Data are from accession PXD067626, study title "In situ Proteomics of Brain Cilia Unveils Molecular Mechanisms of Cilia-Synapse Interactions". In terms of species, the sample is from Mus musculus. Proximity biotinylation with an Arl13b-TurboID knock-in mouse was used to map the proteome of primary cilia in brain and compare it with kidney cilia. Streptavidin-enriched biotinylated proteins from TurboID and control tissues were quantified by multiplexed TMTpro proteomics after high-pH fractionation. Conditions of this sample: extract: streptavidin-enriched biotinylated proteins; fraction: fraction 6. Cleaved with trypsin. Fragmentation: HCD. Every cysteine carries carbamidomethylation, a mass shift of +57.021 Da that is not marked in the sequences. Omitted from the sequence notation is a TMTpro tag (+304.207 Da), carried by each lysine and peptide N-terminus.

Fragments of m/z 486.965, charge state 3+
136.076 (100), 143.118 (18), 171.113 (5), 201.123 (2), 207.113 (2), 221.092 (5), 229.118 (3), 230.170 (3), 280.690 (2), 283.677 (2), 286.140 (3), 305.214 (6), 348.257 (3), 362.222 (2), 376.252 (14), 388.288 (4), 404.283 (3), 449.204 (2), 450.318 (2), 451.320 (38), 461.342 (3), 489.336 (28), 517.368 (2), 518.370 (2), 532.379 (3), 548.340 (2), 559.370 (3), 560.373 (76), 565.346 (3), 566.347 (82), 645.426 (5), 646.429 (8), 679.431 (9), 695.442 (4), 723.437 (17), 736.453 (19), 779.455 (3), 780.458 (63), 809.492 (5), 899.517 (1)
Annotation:
136.08 → Y immonium
143.12 → int(GL-CO)
171.11 → int(GL)
201.12 → int(LD-CO)
221.09 → int(YG)
229.12 → int(LD)
283.68 → y2^2
286.14 → int(GLD)
305.21 → cleaved tag
348.26 → a1
376.25 → b1
449.20 → int(YGLD)
451.32 → y1
461.34 → a2
489.34 → b2
532.38 → a3
548.34 → y2-H2O
560.37 → b3
566.35 → y2
679.43 → y3
695.44 → a4
723.44 → b4
736.45 → y4
780.46 → b5
899.52 → y5
Plausible peptides:
1. AIAYGLDK [strong]
2. ALAYGLDK [very weak]
The I/L forms fit the peaks equally well.
PTMs: only the fixed ones
Molecular formula: C55[13C]14H113N11[15N]4O18
Calculated mass: 1457.8739 Da
Intensity explained: 91%
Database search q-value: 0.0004
Order taken from the database: none